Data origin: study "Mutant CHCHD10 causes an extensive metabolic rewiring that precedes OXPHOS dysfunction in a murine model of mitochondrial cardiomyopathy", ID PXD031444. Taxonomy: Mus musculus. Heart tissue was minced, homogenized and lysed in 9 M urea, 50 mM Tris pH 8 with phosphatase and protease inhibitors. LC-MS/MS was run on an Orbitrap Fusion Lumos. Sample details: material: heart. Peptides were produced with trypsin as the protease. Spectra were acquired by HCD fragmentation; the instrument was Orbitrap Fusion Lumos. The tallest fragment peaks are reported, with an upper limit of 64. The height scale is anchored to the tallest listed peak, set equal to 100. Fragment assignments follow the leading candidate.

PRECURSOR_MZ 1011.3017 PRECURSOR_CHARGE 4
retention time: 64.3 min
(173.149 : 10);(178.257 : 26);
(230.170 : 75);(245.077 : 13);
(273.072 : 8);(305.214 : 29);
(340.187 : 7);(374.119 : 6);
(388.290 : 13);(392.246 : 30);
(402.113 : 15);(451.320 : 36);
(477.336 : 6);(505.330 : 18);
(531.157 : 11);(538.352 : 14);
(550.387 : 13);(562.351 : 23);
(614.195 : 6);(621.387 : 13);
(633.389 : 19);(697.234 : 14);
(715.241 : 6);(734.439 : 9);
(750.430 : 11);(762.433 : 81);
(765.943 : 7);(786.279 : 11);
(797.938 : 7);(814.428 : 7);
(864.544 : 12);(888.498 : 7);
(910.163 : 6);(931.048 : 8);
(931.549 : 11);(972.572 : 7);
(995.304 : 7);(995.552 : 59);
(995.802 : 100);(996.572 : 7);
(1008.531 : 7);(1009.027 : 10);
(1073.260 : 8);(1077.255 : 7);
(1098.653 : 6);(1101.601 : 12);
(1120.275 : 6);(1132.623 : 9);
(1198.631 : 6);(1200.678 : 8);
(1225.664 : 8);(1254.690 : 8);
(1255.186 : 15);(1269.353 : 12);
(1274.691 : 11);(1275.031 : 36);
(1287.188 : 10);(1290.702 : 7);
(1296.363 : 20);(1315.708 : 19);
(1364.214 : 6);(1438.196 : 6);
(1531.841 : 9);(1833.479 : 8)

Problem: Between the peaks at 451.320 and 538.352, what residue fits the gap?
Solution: The gap comes to 87.032. The residue that fits is serine (S), residue mass 87.032.

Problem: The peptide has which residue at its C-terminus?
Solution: K, that is, lysine.

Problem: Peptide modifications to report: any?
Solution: Yes, it has a TMTpro tag on the N-terminus, a TMTpro tag on K12, a TMTpro tag on K23, oxidation on M25 and a TMTpro tag on K27.

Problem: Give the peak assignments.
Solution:
451.320 y1
538.352 y2
814.428 y4
797.938 y9++
392.246 b1
505.330 b2
562.351 b3
633.389 b4
762.433 b5
972.572 b7
1101.601 b8
1200.678 b9
1315.708 b10
931.048 b12++
621.387 y3-CH4SO
750.430 y4-CH4SO
765.943 y9-CH4SO++
477.336 a2
734.439 a5
995.304 precursor-CH4SO++++
340.187 int(EPL)
305.214 whole tag
931.549 b12++ isotope

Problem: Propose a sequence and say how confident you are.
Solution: (+304.21)-SLGAEPLEVDLK(+304.21)ESGEGQGGYAK(+304.21)EM(+15.99)SK(+304.21) - almost certain, 99%